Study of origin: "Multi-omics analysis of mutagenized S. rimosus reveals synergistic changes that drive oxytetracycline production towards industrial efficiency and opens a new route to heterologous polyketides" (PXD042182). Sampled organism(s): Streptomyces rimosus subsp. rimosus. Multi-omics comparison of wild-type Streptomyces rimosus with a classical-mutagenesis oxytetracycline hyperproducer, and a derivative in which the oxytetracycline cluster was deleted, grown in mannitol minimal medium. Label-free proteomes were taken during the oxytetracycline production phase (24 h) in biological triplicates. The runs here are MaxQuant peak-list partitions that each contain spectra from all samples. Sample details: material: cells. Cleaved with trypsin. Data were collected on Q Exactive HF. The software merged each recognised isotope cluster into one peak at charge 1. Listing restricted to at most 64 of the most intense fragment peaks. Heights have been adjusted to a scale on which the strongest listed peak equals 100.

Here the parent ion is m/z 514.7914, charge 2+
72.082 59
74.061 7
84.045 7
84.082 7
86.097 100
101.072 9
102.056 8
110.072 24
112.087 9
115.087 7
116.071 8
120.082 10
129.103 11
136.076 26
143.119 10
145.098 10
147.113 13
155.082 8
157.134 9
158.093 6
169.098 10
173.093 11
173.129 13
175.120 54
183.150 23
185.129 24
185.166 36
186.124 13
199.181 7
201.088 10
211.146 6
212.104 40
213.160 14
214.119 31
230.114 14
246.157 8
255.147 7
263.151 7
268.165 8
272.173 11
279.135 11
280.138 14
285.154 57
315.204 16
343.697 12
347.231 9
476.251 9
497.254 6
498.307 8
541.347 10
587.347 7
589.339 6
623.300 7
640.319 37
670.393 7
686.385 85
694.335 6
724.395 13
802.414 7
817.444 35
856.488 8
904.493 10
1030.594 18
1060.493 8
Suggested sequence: ATGLPLTEAR (prob. 99%)
Calculated monoisotopic mass: 1027.5662 Da; Precursor error: +2.0 ppm; Precursor neutral mass: 1027.568 Da; Order not shown by the fragments: A1-T2, T7-E8
Fragment annotation: 74.061: imm T, 84.045: imm E-H2O, 86.097: imm L/I, 102.056: imm E, 112.087: imm R-NH3, 145.098: a2, 155.082: b2-H2O, 158.093: y1-NH3, 173.093: b2, 175.120: y1, 212.104: b3-H2O, 230.114: b3, 246.157: y2, 268.165: internal GLP, 343.697: y6²⁺, 476.251: y4, 589.339: y5, 686.385: y6, 856.488: y8